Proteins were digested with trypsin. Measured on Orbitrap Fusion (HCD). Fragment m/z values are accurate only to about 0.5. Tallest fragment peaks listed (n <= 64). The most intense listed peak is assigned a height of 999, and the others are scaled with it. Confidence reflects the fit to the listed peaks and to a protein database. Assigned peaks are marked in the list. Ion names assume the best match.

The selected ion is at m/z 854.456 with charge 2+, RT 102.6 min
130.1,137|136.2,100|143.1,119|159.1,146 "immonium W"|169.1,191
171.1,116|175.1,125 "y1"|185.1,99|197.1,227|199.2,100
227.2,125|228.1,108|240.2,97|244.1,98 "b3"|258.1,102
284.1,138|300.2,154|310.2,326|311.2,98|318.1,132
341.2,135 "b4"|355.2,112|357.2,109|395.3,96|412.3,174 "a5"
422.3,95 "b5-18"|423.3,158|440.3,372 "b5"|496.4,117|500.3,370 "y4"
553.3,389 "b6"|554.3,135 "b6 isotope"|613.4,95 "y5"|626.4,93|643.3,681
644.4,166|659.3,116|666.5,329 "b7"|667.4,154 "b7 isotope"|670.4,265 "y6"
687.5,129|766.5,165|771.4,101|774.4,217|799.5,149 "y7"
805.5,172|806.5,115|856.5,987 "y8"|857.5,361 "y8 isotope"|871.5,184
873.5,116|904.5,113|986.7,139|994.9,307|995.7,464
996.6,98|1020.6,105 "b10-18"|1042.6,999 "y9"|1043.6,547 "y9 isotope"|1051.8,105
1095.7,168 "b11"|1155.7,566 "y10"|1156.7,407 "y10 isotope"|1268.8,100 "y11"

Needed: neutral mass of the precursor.
Neutral mass: 1706.897 Da; formula: (m/z − 1.00728) × 2.

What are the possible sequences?
AGDPVILWGEGLPVER, 99%